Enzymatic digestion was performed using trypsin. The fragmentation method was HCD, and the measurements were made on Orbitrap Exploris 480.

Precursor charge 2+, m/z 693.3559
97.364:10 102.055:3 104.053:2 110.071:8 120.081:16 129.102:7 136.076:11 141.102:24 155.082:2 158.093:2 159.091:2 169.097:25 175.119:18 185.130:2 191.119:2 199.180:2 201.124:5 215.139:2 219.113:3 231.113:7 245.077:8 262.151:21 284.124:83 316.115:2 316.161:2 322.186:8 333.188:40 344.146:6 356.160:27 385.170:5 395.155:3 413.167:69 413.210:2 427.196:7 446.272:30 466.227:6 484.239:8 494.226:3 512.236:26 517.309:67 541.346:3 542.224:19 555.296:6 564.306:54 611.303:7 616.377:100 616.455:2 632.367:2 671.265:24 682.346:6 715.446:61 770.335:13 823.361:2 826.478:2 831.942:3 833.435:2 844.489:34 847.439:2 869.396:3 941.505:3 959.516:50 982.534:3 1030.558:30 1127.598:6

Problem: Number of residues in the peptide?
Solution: The peptide is 13 residues long.

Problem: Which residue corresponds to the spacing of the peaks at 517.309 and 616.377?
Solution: The step is 99.068; valine (V) has residue mass 99.068 and matches it.

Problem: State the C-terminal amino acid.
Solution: R = arginine.

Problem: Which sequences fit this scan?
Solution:
#1 [Gln->pyro-Glu]-QFPADEVVALASR - 0.99

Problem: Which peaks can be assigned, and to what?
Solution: immonium E = 102.055; immonium F = 120.081; internal PA-CO = 141.102; y1-NH3 = 158.093; internal PA = 169.097; y1 = 175.119; internal AL = 185.130; a2 = 231.113; internal DE = 245.077; y2 = 262.151; internal PAD = 284.124; internal ADE = 316.115; y3-NH3 = 316.161; y3 = 333.188; internal DEV = 344.146; b3 = 356.160; internal PADE = 413.167; b4 = 427.196; y4 = 446.272; internal PADEV = 512.236; y5 = 517.309; b5 = 542.224; y11-H2O²⁺ = 555.296; y11²⁺ = 564.306; internal PADEVV = 611.303; y6 = 616.377; b6 = 671.265; y7 = 715.446; b7 = 770.335; y8-H2O = 826.478; y8 = 844.489; b8 = 869.396; y9-H2O = 941.505; y9 = 959.516; y10 = 1030.558; y11 = 1127.598

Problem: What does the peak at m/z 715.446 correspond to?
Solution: It is y7 at m/z 715.446: the last 7 residues (VVALASR), charge 1+.

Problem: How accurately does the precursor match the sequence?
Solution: The expected m/z is 693.3566, making the error -1.0 ppm.

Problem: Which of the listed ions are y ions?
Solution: y1, y2, y3, y4, y5, y6, y7, y8, y9, y10 and y11.